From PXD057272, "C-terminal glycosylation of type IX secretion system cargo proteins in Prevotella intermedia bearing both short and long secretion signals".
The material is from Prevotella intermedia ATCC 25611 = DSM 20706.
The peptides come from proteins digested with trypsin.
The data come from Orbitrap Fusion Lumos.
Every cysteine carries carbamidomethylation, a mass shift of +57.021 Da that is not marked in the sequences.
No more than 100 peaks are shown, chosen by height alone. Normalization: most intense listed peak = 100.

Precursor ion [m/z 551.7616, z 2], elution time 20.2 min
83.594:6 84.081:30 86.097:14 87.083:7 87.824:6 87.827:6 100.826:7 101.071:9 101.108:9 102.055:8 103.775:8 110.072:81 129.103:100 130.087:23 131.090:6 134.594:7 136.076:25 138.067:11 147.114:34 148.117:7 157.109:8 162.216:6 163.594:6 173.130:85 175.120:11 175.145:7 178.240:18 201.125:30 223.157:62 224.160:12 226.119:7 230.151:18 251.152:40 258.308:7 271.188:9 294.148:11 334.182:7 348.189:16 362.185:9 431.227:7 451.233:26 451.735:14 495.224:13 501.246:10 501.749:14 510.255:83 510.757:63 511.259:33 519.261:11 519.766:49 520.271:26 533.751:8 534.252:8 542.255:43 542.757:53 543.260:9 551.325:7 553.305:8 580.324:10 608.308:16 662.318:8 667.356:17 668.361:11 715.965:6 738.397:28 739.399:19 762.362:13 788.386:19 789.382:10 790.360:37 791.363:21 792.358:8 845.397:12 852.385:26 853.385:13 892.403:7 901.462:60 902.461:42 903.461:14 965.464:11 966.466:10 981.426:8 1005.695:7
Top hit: HIEDLM[Oxidation]NSK
Posterior probability: 99%
Modifications: oxidation on M6; Elemental formula: C45H75N13O17S; Calculated mass: 1101.5125 Da; Bond coverage: 6 of 8; Measured neutral mass: 1101.509 Da
Peak labels: [(147.114, "y1"), (348.189, "y3"), (852.385, "y7"), (965.464, "y8"), (251.152, "b2"), (495.224, "b4"), (608.308, "b5"), (129.103, "y1-H2O"), (130.087, "y1-NH3"), (431.227, "y4-CH4SO"), (788.386, "y7-CH4SO"), (362.185, "b3-H2O"), (223.157, "a2"), (519.766, "precursor-CH4SO^2+"), (542.757, "precursor-H2O^2+"), (84.081, "imm. K-NH3"), (86.097, "imm. L/I"), (101.108, "imm. K"), (102.055, "imm. E"), (110.072, "imm. H"), (131.090, "y1-NH3 isotope"), (148.117, "y1 isotope"), (224.160, "a2 isotope"), (520.271, "precursor-CH4SO^2+ isotope"), (543.260, "precursor-H2O^2+ isotope"), (789.382, "y7-CH4SO isotope"), (853.385, "y7 isotope"), (966.466, "y8 isotope")]
Probable co-eluting peptide: TVYASYNKR, 2+, precursor 551.29. Ions: y1 175.120, b2 201.125, y4 580.324, y5 667.356, y6 738.397, y7 901.462